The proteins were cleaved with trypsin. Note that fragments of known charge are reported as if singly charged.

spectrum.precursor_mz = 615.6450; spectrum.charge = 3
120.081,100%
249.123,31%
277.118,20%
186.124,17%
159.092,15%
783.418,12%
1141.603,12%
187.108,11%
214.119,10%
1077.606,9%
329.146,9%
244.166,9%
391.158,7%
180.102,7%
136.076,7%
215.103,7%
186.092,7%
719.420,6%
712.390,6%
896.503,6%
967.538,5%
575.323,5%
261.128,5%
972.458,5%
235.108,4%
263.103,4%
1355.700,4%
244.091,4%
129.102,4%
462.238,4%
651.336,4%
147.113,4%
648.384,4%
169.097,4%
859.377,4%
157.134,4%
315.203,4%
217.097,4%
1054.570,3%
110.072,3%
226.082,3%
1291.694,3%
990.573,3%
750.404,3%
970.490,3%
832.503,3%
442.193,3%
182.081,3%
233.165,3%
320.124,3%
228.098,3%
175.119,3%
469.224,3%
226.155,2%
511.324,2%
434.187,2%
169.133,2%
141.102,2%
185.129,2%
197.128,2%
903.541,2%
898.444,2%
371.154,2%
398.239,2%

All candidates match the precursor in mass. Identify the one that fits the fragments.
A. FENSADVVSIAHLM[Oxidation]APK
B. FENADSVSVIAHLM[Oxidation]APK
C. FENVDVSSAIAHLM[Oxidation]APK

FENVDVSSAIAHLM[Oxidation]APK, choice C.

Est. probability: 0.99
Annotation: imm. F 120.08, a2 249.12, b2 277.12, int. NV-CO 186.12, y7 783.42, y11 1141.60, int. VS 187.11, int. NV 214.12, y11-CH4SO 1077.61, int. NVD 329.15, y2 244.17, b3 391.16, int. VD 215.10, y7-CH4SO 719.42, y8 896.50, y9 967.54, y5 575.32, int. LM[Oxidation] 261.13, y13 1355.70, int. EN 244.09, y1-H2O 129.10, y4 462.24, y1 147.11, y6-CH4SO 648.38, int. AP 169.10, int. AI-CO 157.13, y3 315.20, y10 1054.57, imm. H 110.07, int. EN-H2O 226.08, y13-CH4SO 1291.69, y10-CH4SO 990.57, y8-CH4SO 832.50, int. AHLM[Oxidation] 469.22, y2-H2O 226.16, y5-CH4SO 511.32, int. AP-CO 141.10, int. AI 185.13, y9-CH4SO 903.54, y4-CH4SO 398.24